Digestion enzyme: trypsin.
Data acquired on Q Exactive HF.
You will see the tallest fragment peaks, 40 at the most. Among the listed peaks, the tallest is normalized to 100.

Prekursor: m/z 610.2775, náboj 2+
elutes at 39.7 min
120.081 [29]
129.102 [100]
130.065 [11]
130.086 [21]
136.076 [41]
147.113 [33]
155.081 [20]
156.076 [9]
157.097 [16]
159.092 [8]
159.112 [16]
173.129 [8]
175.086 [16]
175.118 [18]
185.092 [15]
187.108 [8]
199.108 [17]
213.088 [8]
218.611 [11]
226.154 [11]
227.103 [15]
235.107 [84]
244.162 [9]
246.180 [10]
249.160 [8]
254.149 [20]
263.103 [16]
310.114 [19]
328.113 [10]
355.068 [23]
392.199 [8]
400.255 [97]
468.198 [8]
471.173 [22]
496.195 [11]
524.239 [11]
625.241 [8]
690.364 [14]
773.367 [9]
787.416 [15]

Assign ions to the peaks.
129.102 [y(1)-H2O] | 400.255 [y(4)] | 235.107 [a(2)] | 147.113 [y(1)] | 120.081 [immonium F] | 471.173 [int(PEED)] | 130.086 [y(1)-NH3] | 254.149 [int(PGV)] | 263.103 [b(2)] | 246.180 [y(2)] | 773.367 [y(7)]

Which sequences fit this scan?
DFSPEEDPGVK (near certain)